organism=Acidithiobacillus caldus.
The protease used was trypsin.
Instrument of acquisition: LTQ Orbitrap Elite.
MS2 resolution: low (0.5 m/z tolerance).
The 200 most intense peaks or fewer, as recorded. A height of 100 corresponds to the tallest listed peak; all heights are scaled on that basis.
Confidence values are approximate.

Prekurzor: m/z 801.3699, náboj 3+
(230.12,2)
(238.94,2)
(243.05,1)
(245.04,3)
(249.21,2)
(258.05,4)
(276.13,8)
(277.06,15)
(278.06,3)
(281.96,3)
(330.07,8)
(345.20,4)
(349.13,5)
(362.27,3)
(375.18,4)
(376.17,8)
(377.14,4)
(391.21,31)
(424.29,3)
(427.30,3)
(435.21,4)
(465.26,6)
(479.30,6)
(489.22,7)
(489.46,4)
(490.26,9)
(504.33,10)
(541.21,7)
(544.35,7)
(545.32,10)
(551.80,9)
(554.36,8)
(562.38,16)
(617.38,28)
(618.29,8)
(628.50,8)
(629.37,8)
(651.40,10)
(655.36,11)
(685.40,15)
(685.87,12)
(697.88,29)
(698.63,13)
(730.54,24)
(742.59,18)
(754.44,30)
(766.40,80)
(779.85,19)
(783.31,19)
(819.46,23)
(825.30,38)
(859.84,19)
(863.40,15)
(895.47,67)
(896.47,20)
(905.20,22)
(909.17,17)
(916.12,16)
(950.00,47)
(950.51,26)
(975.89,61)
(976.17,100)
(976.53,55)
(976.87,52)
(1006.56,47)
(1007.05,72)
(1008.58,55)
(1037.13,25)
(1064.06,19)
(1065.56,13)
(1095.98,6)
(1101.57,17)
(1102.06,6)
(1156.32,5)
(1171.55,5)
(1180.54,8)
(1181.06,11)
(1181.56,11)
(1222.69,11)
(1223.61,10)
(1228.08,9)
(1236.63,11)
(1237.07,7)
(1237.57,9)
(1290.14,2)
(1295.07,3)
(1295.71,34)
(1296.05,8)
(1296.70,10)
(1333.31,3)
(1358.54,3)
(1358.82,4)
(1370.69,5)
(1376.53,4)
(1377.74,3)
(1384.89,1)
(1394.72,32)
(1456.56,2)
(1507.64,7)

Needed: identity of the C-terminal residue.
Lysine, i.e. K.

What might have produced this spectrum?
  SLETMDENLFDVIEDFIDEK, 0.99

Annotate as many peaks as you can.
276.13 is y2; 391.21 is y3; 504.33 is y4; 544.35 is b5-H2O; 554.36 is y9++; 562.38 is b5; 651.40 is y5; 685.40 is y11++; 697.88 is b12++; 754.44 is b13++; 766.40 is y6; 863.40 is y14++; 895.47 is y7; 896.47 is y7 isotope; 950.00 is b16++; 1006.56 is b17++; 1008.58 is y8; 1037.13 is y17++; 1064.06 is b18++; 1101.57 is y18++; 1180.54 is b10; 1222.69 is y10; 1223.61 is y10 isotope; 1295.71 is b11; 1394.72 is b12; 1507.64 is b13

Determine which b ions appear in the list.
b5, b10, b11, b12, b13, b16, b17 and b18.

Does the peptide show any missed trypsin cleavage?
The peptide contains none.

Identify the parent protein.
Heterodisulfide reductase subunit C (BAE27_00990, A0A1E7YQU1), residues 188 to 207.